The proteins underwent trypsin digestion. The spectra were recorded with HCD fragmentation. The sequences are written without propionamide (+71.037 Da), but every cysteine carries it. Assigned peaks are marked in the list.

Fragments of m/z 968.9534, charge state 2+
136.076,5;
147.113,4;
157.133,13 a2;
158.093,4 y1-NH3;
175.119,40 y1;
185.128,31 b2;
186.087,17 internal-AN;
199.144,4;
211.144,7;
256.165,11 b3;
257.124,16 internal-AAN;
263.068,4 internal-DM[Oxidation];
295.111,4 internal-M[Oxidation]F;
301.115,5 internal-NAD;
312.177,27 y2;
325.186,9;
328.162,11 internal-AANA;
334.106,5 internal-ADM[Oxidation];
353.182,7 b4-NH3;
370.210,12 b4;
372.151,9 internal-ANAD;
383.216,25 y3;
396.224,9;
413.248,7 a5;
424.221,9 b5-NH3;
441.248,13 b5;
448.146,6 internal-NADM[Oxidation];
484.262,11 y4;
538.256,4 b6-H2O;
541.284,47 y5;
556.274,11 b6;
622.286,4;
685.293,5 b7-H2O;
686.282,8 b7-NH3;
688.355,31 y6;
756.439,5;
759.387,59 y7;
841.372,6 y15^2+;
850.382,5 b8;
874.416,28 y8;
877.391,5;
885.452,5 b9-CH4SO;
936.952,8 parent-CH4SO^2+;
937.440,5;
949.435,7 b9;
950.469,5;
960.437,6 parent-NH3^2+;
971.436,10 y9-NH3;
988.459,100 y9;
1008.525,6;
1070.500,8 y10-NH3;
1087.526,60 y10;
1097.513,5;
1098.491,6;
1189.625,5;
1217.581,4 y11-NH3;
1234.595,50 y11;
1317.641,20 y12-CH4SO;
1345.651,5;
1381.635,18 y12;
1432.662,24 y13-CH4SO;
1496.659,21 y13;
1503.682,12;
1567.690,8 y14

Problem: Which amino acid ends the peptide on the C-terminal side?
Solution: Arginine, symbol R.

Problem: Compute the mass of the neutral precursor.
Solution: 1935.892 Da, found by subtracting 1.00728 from the m/z and multiplying the difference by 2.

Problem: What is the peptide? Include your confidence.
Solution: LAANADM[Oxidation]FVNDAFGTAHR
Confidence: very strong

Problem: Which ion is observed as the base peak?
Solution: You are looking at y9 at m/z 988.459, which corresponds to the last 9 residues (NDAFGTAHR), charge 1+.